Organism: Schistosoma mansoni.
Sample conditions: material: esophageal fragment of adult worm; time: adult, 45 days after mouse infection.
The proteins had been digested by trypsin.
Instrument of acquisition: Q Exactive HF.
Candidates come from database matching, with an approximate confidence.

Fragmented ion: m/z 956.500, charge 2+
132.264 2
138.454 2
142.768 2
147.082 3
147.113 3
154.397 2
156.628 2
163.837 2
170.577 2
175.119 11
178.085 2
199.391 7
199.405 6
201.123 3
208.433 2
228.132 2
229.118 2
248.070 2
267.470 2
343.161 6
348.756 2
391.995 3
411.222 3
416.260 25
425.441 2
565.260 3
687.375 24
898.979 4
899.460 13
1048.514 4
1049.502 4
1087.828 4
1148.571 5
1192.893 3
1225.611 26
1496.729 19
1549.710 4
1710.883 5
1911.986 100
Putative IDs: {"DLNISSNIRPDVGDLQR": 0.90}
Elemental formula: C79H134N26O29 | Calculated monoisotopic mass: 1910.9810 Da | Share of listed intensity explained: 74% | Cleavages seen: 7 of 16 | Taxon: Schistosoma mansoni | Order taken from the database: I4-R9, P10-D11, V12-D14, L15-Q16
Marked peaks:
| m/z | ion |
|---|---|
| 175.12 | y1 |
| 201.12 | a2 |
| 228.13 | LN internal |
| 229.12 | b2 |
| 343.16 | b3 |
| 416.26 | y3 |
| 687.38 | y6 |
| 898.98 | y16^2 |
| 899.46 | y8 |
| 1225.61 | b11 |
| 1496.73 | b14 |
| 1911.99 | prec |